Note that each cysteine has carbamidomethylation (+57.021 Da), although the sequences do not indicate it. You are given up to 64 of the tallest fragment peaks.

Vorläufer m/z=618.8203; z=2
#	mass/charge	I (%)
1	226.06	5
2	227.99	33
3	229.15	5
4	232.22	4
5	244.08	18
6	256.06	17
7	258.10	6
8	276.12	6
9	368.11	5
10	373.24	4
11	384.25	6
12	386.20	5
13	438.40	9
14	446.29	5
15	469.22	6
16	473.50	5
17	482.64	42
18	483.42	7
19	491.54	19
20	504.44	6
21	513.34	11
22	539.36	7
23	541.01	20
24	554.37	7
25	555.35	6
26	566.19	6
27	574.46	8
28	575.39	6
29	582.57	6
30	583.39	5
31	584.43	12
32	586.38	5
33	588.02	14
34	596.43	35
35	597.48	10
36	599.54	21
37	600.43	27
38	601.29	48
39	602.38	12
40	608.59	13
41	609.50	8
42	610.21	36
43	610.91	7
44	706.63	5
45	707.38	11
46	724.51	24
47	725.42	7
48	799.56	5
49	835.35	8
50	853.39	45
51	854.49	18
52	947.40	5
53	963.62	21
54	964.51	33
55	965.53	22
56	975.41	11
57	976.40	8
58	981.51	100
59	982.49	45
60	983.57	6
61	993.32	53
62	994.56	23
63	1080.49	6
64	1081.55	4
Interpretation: AGPNAAGGPATQPK (70%)
Observed mass: 1235.626 Da
Peaks accounted for:
b3	226.06
y2	244.08
y4	473.50
b7	539.36
b8	596.43
b8 M+1	597.48
precursor-18^2	610.21
b12-18	975.41
b12-18 M+1	976.40
b12	993.32

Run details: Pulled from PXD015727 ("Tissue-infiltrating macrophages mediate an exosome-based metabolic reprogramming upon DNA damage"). The biological source of the sample is Mus musculus. Recorded for this sample: run type: fraction series; material: bone marrow-derived macrophage conditioned medium; medium: serum-free medium; time: 24 hours culture; extract: SDS-PAGE gel slices, in-gel trypsin digest. Enzyme: trypsin. For these measurements the instrument was LTQ Orbitrap. MS2 resolution: low (0.5 m/z tolerance).